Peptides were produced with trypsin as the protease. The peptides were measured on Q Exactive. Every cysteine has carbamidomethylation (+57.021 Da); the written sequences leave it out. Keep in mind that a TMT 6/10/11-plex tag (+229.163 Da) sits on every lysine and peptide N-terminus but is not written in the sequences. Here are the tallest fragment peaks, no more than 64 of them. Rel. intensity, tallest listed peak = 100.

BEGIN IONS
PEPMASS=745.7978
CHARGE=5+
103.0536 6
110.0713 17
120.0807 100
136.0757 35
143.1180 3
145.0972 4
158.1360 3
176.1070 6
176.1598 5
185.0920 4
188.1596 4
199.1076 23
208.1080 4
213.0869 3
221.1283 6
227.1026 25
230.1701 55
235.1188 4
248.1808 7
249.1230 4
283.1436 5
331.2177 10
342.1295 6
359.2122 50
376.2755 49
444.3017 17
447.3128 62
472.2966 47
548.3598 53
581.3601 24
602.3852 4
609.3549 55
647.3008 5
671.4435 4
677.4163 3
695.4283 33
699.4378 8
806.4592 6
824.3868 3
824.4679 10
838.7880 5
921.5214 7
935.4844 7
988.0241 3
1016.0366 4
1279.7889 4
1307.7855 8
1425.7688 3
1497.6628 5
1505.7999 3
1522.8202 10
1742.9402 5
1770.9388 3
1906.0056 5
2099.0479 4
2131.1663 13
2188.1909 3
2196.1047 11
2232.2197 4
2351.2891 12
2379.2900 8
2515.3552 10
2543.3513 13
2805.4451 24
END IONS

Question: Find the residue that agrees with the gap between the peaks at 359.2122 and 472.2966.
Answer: They sit 113.0844 apart, and that matches leucine or isoleucine (L/I) (residue mass 113.0841).

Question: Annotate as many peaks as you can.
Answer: Imm-F (120.0807), y2 (447.3128), tag ion (230.1701), b3 (609.3549), y3 (548.3598), b1 (359.2122), y1 (376.2755), b2 (472.2966), Imm-Y (136.0757), y4 (695.4283), PE internal (227.1026), a3 (581.3601), PE-CO internal (199.1076), Imm-H (110.0713), a2 (444.3017), b15 (2131.1663), a17 (2351.2891), a1 (331.2177), y5 (824.4679), b7 (1307.7855), PPFK internal (699.4378), b17 (2379.2900), b20³⁺ (935.4844), y6 (921.5214), TF-CO internal (221.1283), PED internal (342.1295), y5-H2O (806.4592), b16 (2232.2197), PFK internal (602.3852), HP internal (235.1188), DP-CO internal (185.0920), a7 (1279.7889), TF internal (249.1230), DP internal (213.0869), y4-H2O (677.4163)

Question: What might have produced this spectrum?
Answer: {"EIHPPFKPATGRPEDTFYFDPEFTAK": 0.99}

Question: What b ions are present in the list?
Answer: b1, b2, b3, b7, b15, b16, b17 and b20.